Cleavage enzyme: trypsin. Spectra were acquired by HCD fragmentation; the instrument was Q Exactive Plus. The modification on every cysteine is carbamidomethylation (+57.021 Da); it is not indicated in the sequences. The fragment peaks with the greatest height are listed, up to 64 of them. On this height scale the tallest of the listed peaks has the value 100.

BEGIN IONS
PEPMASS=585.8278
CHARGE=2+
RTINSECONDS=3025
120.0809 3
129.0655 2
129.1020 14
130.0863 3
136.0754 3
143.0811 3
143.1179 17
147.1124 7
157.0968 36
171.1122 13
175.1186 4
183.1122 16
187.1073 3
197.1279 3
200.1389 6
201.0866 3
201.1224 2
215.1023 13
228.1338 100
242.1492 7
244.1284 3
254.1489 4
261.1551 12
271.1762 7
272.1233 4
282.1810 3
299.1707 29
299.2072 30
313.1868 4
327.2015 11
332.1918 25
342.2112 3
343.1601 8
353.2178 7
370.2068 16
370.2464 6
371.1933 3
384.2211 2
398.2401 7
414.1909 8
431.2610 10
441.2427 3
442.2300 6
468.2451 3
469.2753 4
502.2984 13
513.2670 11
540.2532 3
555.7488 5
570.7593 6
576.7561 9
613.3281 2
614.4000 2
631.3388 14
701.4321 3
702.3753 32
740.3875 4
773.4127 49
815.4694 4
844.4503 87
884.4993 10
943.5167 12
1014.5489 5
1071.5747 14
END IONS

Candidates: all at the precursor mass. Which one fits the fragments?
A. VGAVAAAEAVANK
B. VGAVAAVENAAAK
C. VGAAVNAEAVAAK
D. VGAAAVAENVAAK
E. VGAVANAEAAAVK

(A)
Matched ions (b and y): 18 for A, 12 for B, 9 for C, 12 for D and 10 for E.

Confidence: firm
Fragment matches: int. GA (129.0655) | a2 (129.1020) | y1-NH3 (130.0863) | int. AA (143.0811) | int. AV-CO (143.1179) | y1 (147.1124) | b2 (157.0968) | int. AV (171.1122) | a3 (200.1389) | int. AE (201.0866) | b3 (228.1338) | int. AVA (242.1492) | y2-NH3 (244.1284) | y2 (261.1551) | int. AAE (272.1233) | int. GAVA (299.1707) | a4 (299.2072) | int. AVAA (313.1868) | b4 (327.2015) | y3 (332.1918) | int. AAAE (343.1601) | a5 (370.2464) | int. AEAV (371.1933) | b5 (398.2401) | y4 (431.2610) | b6 (469.2753) | y5 (502.2984) | y6-H2O (613.3281) | y6 (631.3388) | y7 (702.3753) | b9 (740.3875) | y8 (773.4127) | y9 (844.4503) | y10 (943.5167) | y11 (1014.5489) | y12 (1071.5747)